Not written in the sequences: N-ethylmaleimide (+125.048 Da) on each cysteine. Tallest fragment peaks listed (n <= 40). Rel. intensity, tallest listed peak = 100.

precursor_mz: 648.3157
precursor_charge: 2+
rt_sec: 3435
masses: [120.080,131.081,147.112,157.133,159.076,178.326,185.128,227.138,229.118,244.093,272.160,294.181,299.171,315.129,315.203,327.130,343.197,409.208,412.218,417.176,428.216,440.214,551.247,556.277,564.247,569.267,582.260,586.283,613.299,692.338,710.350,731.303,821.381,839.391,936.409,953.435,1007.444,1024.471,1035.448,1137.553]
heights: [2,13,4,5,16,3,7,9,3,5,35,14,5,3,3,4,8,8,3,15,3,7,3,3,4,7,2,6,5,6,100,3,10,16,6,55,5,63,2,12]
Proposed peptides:
1. SALANEPGFDFK 99%
PTMs: none
Elemental formula: C59H86N14O19
Precursor mass error: -1.9 ppm
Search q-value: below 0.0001
Precursor neutral mass: 1294.617 Da
Termini: one end was not made by the enzyme
Residues whose order the peaks leave open: S1-A2
Matched peaks: 147.112 y1, 294.181 y2, 409.208 y3, 556.277 y4, 613.299 y5, 710.350 y6, 839.391 y7, 953.435 y8, 1024.471 y9, 1137.553 y10, 159.076 b2, 272.160 b3, 343.197 b4, 586.283 b6, 692.338 y6-H2O, 821.381 y7-H2O, 936.409 y8-NH3, 1007.444 y9-NH3, 440.214 b5-NH3, 131.081 a2, 315.203 a4, 157.133 int AL-CO, 185.128 int AL, 244.093 int NE, 299.171 int LAN, 315.129 int ANE, 417.176 int PGFD, 428.216 int LANE, 564.247 int PGFDF, 120.080 imm(F)

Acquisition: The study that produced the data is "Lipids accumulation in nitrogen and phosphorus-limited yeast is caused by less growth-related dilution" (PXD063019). Species in the dataset: Yarrowia lipolytica and Rhodotorula toruloides. Experimental condition: strain: IFO0880; material: cells; method: label-free data-dependent acquisition, Orbitrap Fusion Lumos. Cleaved with trypsin. Fragment ions were generated by HCD.